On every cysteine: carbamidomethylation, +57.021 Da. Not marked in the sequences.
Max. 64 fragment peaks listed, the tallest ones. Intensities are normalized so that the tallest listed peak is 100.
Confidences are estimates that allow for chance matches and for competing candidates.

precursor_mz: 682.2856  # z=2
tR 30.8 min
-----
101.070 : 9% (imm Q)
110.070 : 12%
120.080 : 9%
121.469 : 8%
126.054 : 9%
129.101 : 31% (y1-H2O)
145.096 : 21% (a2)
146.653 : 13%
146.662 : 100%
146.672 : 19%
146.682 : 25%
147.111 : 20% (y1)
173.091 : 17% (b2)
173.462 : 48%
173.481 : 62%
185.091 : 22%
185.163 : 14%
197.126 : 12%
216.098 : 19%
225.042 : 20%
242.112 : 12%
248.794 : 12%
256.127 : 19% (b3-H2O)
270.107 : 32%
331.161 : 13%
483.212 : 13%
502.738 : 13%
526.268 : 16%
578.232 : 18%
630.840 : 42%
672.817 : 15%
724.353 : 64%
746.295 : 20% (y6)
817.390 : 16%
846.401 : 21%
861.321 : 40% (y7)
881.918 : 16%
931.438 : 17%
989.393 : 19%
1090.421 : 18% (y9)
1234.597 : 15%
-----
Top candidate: ATTTQDYSDM[Oxidation]SK
Conf.: very strong, 99%
Also possible: nothing close
Modified residues: oxidation on M10; Elemental formula: C54H86N14O25S; Calculated monoisotopic mass: 1362.5609 Da; Precursor error: -3.1 ppm; Share of listed intensity explained: 21%; Stretches of unproven order: A1-T2, T4-Q5, Y7-S11

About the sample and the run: Sample source (organism): Labeo rohita. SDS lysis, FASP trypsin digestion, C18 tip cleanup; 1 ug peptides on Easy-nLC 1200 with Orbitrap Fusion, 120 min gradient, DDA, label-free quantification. The digesting enzyme was trypsin. The fragmentation method was HCD, and the measurements were made on Orbitrap Fusion.